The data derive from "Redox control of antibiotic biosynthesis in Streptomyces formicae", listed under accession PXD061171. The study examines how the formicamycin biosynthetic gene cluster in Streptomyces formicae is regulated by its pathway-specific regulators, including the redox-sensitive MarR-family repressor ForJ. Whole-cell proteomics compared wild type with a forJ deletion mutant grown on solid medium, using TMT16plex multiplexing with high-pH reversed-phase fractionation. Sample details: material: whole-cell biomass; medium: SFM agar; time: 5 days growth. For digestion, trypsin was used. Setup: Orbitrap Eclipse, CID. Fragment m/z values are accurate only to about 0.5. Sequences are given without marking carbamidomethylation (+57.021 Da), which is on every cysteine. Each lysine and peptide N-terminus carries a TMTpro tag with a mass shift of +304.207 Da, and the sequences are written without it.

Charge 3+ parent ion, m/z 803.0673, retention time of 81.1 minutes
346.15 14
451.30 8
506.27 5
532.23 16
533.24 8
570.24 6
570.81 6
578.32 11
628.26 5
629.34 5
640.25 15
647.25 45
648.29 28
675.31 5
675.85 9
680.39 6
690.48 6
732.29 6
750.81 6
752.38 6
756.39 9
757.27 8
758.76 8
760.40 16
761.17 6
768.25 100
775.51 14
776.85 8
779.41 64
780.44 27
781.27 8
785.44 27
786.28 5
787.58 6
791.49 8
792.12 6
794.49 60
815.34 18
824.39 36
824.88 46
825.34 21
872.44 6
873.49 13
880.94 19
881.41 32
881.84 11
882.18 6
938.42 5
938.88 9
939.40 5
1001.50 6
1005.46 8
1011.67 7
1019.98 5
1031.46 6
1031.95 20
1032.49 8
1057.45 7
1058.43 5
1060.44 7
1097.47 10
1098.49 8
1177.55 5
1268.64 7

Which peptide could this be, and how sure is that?
M[Oxidation]LDVPEGDTQQLIDWGNR
Confidence: secure, 99%

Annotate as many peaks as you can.
y3 = 346.15 | y4 = 532.23 | b9++ = 640.25 | y5 = 647.25 | b3 = 680.39 | y6 = 760.40 | b11++ = 768.25 | b4 = 779.41 | b4 13C = 780.44 | y14++ or b12-H2O++ = 815.34 | b12++ = 824.88 | y7 = 873.49 | b13++ = 881.41 | b14++ = 938.88 | y8 = 1001.50 | b6 = 1005.46 | b15++ = 1031.95 | b8 = 1177.55

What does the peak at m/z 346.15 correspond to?
The ion y3 accounts for m/z 346.15: the last 3 residues (GNR), charge 1+.